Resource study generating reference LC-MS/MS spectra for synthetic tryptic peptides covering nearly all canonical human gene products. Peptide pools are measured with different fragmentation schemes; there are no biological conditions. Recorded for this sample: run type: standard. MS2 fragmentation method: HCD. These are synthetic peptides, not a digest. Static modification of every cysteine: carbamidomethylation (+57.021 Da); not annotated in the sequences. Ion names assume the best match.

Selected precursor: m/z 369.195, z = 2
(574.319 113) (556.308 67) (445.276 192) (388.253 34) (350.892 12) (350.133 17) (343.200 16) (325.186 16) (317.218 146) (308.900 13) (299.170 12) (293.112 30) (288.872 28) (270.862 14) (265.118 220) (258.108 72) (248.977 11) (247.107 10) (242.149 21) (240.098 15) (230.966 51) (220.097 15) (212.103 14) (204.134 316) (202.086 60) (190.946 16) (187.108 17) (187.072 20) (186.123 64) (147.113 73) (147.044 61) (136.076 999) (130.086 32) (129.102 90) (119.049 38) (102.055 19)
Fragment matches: 147.11 (y1); 204.13 (y2); 317.22 (y3); 388.25 (y4); 445.28 (y5); 574.32 (y6); 293.11 (b2); 350.13 (b3); 129.10 (y1-H2O); 130.09 (y1-NH3); 186.12 (y2-H2O); 187.11 (y2-NH3); 556.31 (y6-H2O); 265.12 (a2); 187.07 (int(EG)); 240.10 (int(EGA-H2O)); 242.15 (int(GAL)); 258.11 (int(EGA)); 299.17 (int(GALG)); 102.06 (E immonium); 136.08 (Y immonium)
Suggested sequence: YEGALGK
Match confidence: 99%
Other contenders: nothing close
Calculated mass: 736.3756 Da | Intensity explained: 87% | Precursor neutral mass: 736.375 Da